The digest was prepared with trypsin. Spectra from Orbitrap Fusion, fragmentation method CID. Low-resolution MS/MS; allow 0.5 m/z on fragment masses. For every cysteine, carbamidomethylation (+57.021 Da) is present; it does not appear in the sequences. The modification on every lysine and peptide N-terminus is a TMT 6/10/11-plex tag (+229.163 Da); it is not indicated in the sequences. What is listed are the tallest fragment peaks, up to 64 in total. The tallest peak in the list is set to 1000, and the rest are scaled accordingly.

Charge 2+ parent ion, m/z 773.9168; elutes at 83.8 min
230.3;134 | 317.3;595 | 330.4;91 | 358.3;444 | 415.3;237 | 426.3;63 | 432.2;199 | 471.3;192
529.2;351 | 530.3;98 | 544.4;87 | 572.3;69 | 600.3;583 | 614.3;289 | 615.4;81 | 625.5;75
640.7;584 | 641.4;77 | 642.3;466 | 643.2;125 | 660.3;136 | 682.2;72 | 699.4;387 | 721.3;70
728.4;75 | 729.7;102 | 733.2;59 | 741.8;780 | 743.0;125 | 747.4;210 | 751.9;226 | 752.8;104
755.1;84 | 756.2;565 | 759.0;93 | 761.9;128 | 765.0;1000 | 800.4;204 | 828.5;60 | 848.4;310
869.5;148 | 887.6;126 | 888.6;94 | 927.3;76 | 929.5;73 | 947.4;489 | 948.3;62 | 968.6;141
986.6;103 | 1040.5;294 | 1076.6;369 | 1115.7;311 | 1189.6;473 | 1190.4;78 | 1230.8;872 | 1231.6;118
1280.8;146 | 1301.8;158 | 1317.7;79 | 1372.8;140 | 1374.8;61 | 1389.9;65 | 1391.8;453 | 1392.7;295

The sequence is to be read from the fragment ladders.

The precursor is at m/z 773.9168, its charge is 2+, and its neutral mass is 1545.819 Da.

Starting from water plus a proton (19.018), the y series reads from the C-terminus:
y 317.3: +298.3 = a gap that this step does not resolve
y 432.2: +114.9 = D
y 660.3: +228.1 = a gap that may be D + L/I, or E + V, or M + P, or N + N (this step gives no order)
y 747.4: +87.1 = S
y 848.4: +101.0 = T
y 947.4: +99.0 = V
y 1076.6: +129.2 = E
y 1189.6: +113.0 = L/I
The gap from the last y ion to the whole peptide (MH+) is 357.2, which corresponds to Q with the terminal +229.16

b ladder from the N-terminus, baseline proton = 1.007:
b1 358.3: +357.3 = Q with the terminal +229.16
b2 471.3: +113.0 = L/I
b3 600.3: +129.0 = E
b4 699.4: +99.1 = V
b5 800.4: +101.0 = T
b6 887.6: +87.2 = S
b7 986.6: +99.0 = V
b8 1115.7: +129.1 = E
b9 1230.8: +115.1 = D
b11 1372.8: +142.0 = maybe A + A
Taking water and the last b ion from MH+ leaves 156.0 = R

That gives QLEVTSVED<142.0>R; these steps do not settle the rest. Any L could be I.

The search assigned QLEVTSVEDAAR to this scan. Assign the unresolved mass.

AA accounts for the 142.0 gap (calc. 142.074).
Calculated mass 1545.820 Da; observed 1545.819 Da.

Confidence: confident
Ions assigned:
765.0 precursor-H2O++
1230.8 b9
317.3 y3
600.3 b3
947.4 y9
1189.6 y11
358.3 b1
699.4 b4
1076.6 y10
1115.7 b8
848.4 y8
415.3 y4-NH3
747.4 y7
800.4 b5
432.2 y4
471.3 b2
869.5 b6-H2O
968.6 b7-H2O
1372.8 b11
660.3 y6
887.6 b6
1231.6 b9 isotope
986.6 b7
929.5 y9-H2O
572.3 a3
948.3 y9 isotope